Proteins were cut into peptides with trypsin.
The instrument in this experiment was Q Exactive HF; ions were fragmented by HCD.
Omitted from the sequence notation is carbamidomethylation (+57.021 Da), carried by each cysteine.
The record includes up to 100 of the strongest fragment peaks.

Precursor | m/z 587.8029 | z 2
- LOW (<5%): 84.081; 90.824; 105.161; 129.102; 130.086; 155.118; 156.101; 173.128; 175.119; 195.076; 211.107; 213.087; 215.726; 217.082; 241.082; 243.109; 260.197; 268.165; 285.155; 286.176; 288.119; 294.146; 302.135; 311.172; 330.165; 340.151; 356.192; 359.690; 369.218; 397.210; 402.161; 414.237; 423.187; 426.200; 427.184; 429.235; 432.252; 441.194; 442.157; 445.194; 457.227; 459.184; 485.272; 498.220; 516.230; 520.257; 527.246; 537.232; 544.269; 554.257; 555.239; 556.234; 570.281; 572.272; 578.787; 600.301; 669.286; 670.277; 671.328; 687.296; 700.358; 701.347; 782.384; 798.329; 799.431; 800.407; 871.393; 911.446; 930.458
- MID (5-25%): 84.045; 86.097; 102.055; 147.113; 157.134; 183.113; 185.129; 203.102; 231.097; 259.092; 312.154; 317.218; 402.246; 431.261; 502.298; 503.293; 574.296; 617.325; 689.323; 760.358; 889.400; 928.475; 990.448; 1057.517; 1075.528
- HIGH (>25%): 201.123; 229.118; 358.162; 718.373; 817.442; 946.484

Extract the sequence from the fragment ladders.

The precursor appears at m/z 587.8029 with charge 2+; its neutral mass is 1173.591 Da.

y series, C-terminal residue first, counted from water plus a proton (19.018):
y1 147.113: +128.095 = K
y2 260.197: +113.084 = L/I
y3 317.218: +57.021 = G
y4 431.261: +114.043 = N
y5 502.298: +71.037 = A
y6 617.325: +115.027 = D
y7 718.373: +101.048 = T
y8 817.442: +99.069 = V
y9 946.484: +129.042 = E
y10 1075.528: +129.044 = E
From: last y ion; to: whole peptide (MH+); difference: 99.07 = V

b ions in order from the N-terminus, measured from a proton (1.007):
b2 229.118: +228.111 = a gap, perhaps D + L/I, or E + V, or M + P
b3 358.162: +129.044 = E
b4 457.227: +99.065 = V

For the matched peptide, VEEVTDANGLK, the calculated mass is 1173.588 Da. The masses do not tell L from I, so that choice is not read from the ladders.

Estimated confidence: almost certain, 99%
Marked peaks: immonium E-H2O (84.045), immonium K-NH3 (84.081), immonium L/I (86.097), immonium E (102.055), y1-H2O (129.102), y1-NH3 (130.086), y1 (147.113), a2 (201.123), b2-H2O (211.107), internal TD (217.082), b2 (229.118), internal EE-CO (231.097), internal EE-H2O (241.082), internal ANG (243.109), internal EE (259.092), y2 (260.197), internal NGL (285.155), internal TDA (288.119), y3 (317.218), a3 (330.165), b3-H2O (340.151), internal ANGL (356.192), b3 (358.162), y7++ (359.690), internal TDAN (402.161), y4-NH3 (414.237), a4 (429.235), y4 (431.261), internal EVTD (445.194), b4 (457.227), y5-NH3 (485.272), y5 (502.298), y6-NH3 (600.301), y6 (617.325), y7-H2O (700.358), y7-NH3 (701.347), y7 (718.373), y8-H2O (799.431), y8-NH3 (800.407), y8 (817.442), y9-H2O (928.475), y9 (946.484), y10-H2O (1057.517), y10 (1075.528)
Apparently also in the isolation window: ALTEADGDLNR (2+), giving y1 (175.119), b2 (185.129), b3 (286.176), y3 (402.246), y5 (574.296), y6 (689.323), y7 (760.358), y8 (889.400), y9 (990.448)